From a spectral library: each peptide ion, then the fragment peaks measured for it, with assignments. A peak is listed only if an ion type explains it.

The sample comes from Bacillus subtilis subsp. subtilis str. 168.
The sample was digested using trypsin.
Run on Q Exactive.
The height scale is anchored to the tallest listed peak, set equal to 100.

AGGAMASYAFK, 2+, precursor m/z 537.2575
peak 101.0713 17 = a2
peak 104.0533 26 = immonium M
peak 120.0811 11 = immonium F
peak 129.0661 44 = b2
peak 129.1024 18 = y1-H2O
peak 130.0865 12 = y1-NH3
peak 136.0758 47 = immonium Y
peak 147.1127 22 = y1
peak 158.0925 10 = a3
peak 175.0905 11 = internal-AM-CO
peak 186.0874 100 = b3
peak 203.0843 11 = internal-AM
peak 229.1294 41 = a4
peak 257.1247 26 = b4
peak 294.1809 35 = y2
peak 304.1303 9 = internal-ASY-H2O
peak 322.1394 18 = internal-ASY
peak 365.2199 21 = y3
peak 388.1638 5 = b5
peak 393.1767 13 = internal-ASYA
peak 528.2854 13 = y4
peak 615.3121 32 = y5
peak 686.3512 62 = y6
peak 817.3912 43 = y7
peak 888.4305 8 = y8
peak 945.4518 9 = y9
peak 1002.4726 11 = y10
Confidence: near certain, 99%